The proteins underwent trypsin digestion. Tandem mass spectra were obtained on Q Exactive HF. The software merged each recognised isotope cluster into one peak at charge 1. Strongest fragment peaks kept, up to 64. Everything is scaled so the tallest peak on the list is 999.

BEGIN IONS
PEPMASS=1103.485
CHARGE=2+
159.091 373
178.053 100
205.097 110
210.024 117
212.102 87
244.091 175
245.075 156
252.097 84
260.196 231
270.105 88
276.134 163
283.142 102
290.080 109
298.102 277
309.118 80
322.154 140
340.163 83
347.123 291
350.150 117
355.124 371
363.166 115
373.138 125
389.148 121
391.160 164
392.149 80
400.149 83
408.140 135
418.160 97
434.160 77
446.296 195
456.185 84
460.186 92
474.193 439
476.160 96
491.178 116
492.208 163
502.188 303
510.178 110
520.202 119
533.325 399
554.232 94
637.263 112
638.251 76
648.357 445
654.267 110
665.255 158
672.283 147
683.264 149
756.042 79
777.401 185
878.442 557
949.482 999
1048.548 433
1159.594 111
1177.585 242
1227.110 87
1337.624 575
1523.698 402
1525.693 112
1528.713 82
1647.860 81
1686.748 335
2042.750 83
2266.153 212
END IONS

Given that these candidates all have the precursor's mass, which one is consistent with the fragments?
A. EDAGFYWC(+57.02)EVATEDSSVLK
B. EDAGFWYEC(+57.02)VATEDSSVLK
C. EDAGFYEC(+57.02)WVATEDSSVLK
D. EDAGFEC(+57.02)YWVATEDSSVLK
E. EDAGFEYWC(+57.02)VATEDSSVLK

A: EDAGFYWC(+57.02)EVATEDSSVLK. The b and y ions that match come to 16 for A, 13 for B, 14 for C, 12 for D and 12 for E.

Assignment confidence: 0.99
Peaks accounted for:
m/z 159.09: imm(W)
m/z 205.10: GF internal
m/z 244.09: DAG internal
m/z 245.08: b(2)
m/z 260.20: y(2)
m/z 276.13: AGF internal
m/z 290.08: C(+57.02)E internal
m/z 298.10: b(3)-H2O
m/z 322.15: YW-CO internal
m/z 350.15: YW internal
m/z 355.12: b(4)-H2O
m/z 373.14: b(4)
m/z 389.15: C(+57.02)EV internal
m/z 391.16: DAGF internal
m/z 446.30: y(4)
m/z 460.19: C(+57.02)EVA internal
m/z 476.16: WC(+57.02)E internal
m/z 492.21: a(5)
m/z 502.19: b(5)-H2O
m/z 510.18: YWC(+57.02) internal
m/z 520.20: b(5)
m/z 533.33: y(5)
m/z 648.36: y(6)
m/z 665.26: b(6)-H2O
m/z 683.26: b(6)
m/z 777.40: y(7)
m/z 878.44: y(8)
m/z 949.48: y(9)
m/z 1048.55: y(10)
m/z 1159.59: y(11)-H2O
m/z 1177.59: y(11)
m/z 1337.62: y(12)
m/z 1523.70: y(13)
m/z 1686.75: y(14)